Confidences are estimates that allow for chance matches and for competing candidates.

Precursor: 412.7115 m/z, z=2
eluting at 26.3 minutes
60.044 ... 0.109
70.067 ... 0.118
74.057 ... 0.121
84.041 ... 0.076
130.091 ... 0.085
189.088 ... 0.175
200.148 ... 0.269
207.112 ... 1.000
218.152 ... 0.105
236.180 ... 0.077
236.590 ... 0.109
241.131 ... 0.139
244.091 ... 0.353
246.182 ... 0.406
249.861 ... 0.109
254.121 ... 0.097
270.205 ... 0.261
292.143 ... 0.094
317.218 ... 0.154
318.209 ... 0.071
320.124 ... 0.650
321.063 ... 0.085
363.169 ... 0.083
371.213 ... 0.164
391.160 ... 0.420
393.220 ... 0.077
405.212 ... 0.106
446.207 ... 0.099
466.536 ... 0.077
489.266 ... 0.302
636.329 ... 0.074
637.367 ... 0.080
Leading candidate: TSFGDAVK
Estimated probability: 95%
Modified residues: none; Formula: C36H57N9O13; Cleavages seen: 4 of 7; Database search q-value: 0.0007; Termini: one end was not made by the enzyme; Residues whose order the peaks leave open: T1-S2, G4-D5, V7-K8
Fragment ions:
246.182: y2
317.218: y3
489.266: y5
636.329: y6
189.088: b2
60.044: imm. S

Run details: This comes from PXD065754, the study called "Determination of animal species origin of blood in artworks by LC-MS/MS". Experimental condition: extract: tryptic peptide digest. Protein digestion was performed with trypsin. Run on timsTOF HT.